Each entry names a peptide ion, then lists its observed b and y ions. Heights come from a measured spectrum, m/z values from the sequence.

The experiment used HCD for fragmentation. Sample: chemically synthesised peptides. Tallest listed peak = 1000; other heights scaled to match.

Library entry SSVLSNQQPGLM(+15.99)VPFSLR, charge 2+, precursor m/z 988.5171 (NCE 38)
175.071 ... 123 [b2]
175.119 ... 316 [y1]
274.140 ... 421 [b3]
288.203 ... 105 [y2]
375.235 ... 123 [y3]
387.224 ... 140 [b4]
474.256 ... 53 [b5]
522.303 ... 53 [y4]
566.813 ... 70 [y10++]
588.299 ... 35 [b6]
619.356 ... 1000 [y5]
716.357 ... 88 [b7]
718.425 ... 246 [y6]
795.409 ... 35 [y14++]
844.416 ... 18 [b8]
865.460 ... 105 [y7]
978.544 ... 18 [y8]
1035.566 ... 70 [y9]
1132.618 ... 579 [y10]
1260.677 ... 70 [y11]
1388.735 ... 18 [y12]
1589.810 ... 35 [y14]

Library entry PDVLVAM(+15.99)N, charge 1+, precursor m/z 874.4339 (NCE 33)
213.087 ... 270 [b2]
280.096 ... 320 [y2]
312.155 ... 1000 [b3]
351.133 ... 280 [y3]
425.239 ... 980 [b4]
450.202 ... 170 [y4]
524.308 ... 450 [b5]
563.286 ... 110 [y5]
595.345 ... 310 [b6]
662.354 ... 80 [y6]
742.380 ... 120 [b7]

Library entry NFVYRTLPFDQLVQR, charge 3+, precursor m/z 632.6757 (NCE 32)
175.119 ... 100 [y1]
262.119 ... 190 [b2]
303.178 ... 80 [y2]
361.187 ... 100 [b3]
402.246 ... 260 [y3]
496.272 ... 10 [b8++]
501.772 ... 170 [y8++]
515.330 ... 190 [y4]
643.389 ... 260 [y5]
680.352 ... 20 [b5]
686.888 ... 50 [y11++]
758.416 ... 290 [y6]
768.420 ... 570 [y12++]
781.399 ... 100 [b6]
817.954 ... 1000 [y13++]
861.454 ... 10 [b14++]
891.489 ... 80 [y14++]
894.483 ... 250 [b7]
905.484 ... 170 [y7]
1002.537 ... 340 [y8]
1115.621 ... 10 [y9]
1138.604 ... 20 [b9]
1216.668 ... 20 [y10]
1253.631 ... 40 [b10]

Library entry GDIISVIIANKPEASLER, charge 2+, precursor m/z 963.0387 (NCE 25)
175.119 ... 120 [y1]
286.140 ... 277 [b3]
399.224 ... 133 [b4]
486.256 ... 145 [b5]
575.315 ... 434 [y5]
585.324 ... 374 [b6]
614.338 ... 120 [y11++]
670.880 ... 217 [y12++]
698.408 ... 385 [b7]
720.414 ... 133 [y13++]
763.930 ... 398 [y14++]
801.410 ... 832 [y7]
811.492 ... 193 [b8]
820.473 ... 253 [y15++]
877.015 ... 313 [y16++]
882.529 ... 120 [b9]
929.505 ... 253 [y8]
996.572 ... 60 [b10]
1043.548 ... 626 [y9]
1114.585 ... 1000 [y10]
1227.669 ... 843 [y11]
1340.753 ... 687 [y12]
1439.822 ... 181 [y13]
1526.854 ... 277 [y14]

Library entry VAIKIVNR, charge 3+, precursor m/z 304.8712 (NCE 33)
171.113 ... 20 [b2]
175.119 ... 390 [y1]
289.162 ... 100 [y2]
315.208 ... 80 [y5++]
388.230 ... 480 [y3]
501.314 ... 1000 [y4]
629.409 ... 680 [y5]
742.493 ... 20 [y6]

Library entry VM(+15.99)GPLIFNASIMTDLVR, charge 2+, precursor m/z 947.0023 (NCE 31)
175.119 ... 80 [y1]
247.111 ... 130 [b2]
274.187 ... 30 [y2]
304.133 ... 70 [b3]
387.271 ... 90 [y3]
502.298 ... 50 [y4]
514.269 ... 120 [b5]
603.346 ... 80 [y5]
627.353 ... 210 [b6]
734.387 ... 180 [y6]
774.422 ... 50 [b7]
795.440 ... 110 [y14++]
823.950 ... 110 [y15++]
847.471 ... 80 [y7]
897.468 ... 30 [y16++]
934.503 ... 280 [y8]
959.502 ... 30 [b9]
1005.540 ... 210 [y9]
1119.583 ... 420 [y10]
1266.651 ... 1000 [y11]
1379.735 ... 190 [y12]
1492.819 ... 30 [y13]
1589.872 ... 40 [y14]
1646.893 ... 120 [y15]

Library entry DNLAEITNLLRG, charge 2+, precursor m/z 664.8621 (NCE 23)
230.077 ... 830 [b2]
232.140 ... 300 [y2]
343.161 ... 580 [b3]
345.224 ... 230 [y3]
414.198 ... 520 [b4]
458.309 ... 80 [y4]
543.241 ... 420 [b5]
550.327 ... 80 [y10++]
572.352 ... 240 [y5]
607.349 ... 30 [y11++]
627.346 ... 420 [b11++]
656.325 ... 500 [b6]
673.399 ... 880 [y6]
757.373 ... 80 [b7]
786.483 ... 700 [y7]
915.526 ... 1000 [y8]
984.500 ... 120 [b9]
986.563 ... 930 [y9]
1097.584 ... 70 [b10]
1099.647 ... 170 [y10]

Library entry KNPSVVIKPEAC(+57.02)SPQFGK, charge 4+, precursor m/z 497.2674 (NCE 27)
147.113 ... 101 [y1]
204.134 ... 45 [y2]
243.145 ... 34 [b2]
288.661 ... 382 [y5++]
313.187 ... 34 [b6++]
332.177 ... 45 [y6++]
351.203 ... 247 [y3]
427.230 ... 214 [b4]
479.261 ... 135 [y4]
526.298 ... 528 [b5]
546.824 ... 146 [b10++]
560.758 ... 56 [y10++]
576.314 ... 1000 [y5]
582.343 ... 270 [b11++]
624.806 ... 135 [y11++]
625.367 ... 90 [b6]
662.358 ... 56 [b12++]
663.346 ... 416 [y6]
681.348 ... 146 [y12++]
705.874 ... 56 [b13++]
730.882 ... 112 [y13++]
738.451 ... 146 [b7]
1120.509 ... 135 [y10]

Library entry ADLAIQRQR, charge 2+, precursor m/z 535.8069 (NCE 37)
175.119 ... 250 [y1]
187.071 ... 70 [b2]
294.172 ... 10 [y4++]
300.155 ... 240 [b3]
303.178 ... 60 [y2]
350.714 ... 30 [y5++]
371.193 ... 100 [b4]
386.233 ... 70 [y6++]
442.775 ... 1000 [y7++]
459.279 ... 20 [y3]
484.277 ... 20 [b5]
500.288 ... 50 [y8++]
587.337 ... 40 [y4]
700.421 ... 40 [y5]
768.436 ... 40 [b7]
771.458 ... 40 [y6]
896.495 ... 20 [b8]